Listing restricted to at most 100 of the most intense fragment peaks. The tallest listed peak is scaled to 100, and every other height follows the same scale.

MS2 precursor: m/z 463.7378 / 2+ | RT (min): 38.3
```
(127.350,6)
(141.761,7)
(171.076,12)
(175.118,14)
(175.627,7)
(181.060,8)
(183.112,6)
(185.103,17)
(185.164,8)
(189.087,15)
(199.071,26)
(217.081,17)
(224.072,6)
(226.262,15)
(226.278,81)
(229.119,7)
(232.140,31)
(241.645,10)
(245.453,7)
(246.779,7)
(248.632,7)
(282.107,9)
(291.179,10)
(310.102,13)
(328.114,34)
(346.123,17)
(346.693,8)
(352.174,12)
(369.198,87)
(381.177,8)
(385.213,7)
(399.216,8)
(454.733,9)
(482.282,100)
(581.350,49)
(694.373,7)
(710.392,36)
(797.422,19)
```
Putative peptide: ESEVIHGR, 0.99
Monoisotopic mass: 925.4617 Da
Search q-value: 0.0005
Observed mass: 925.461 Da
Termini: one end was not made by the enzyme
Fragment assignments:
- y4, 482.282
- y3, 369.198
- y5, 581.350
- y6, 710.392
- b3-H2O, 328.114
- y2, 232.140
- b2-H2O, 199.071
- y7, 797.422
- b3, 346.123
- b2, 217.081
- a2, 189.087
- y1, 175.118
- y3-NH3, 352.174
- y4++, 241.645
- y5++, 291.179
- parent-H2O++, 454.733
- y7++, 399.216
- y6-H2O++, 346.693
- int(EV), 229.119

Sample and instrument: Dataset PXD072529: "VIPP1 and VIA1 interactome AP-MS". Organisms in this study: Synechocystis sp. PCC 6803 and Chlamydomonas reinhardtii. Recorded for this sample: extract: co-immunoprecipitation eluate, in-gel trypsin digest. Cleavage enzyme: trypsin. Frag. method: HCD.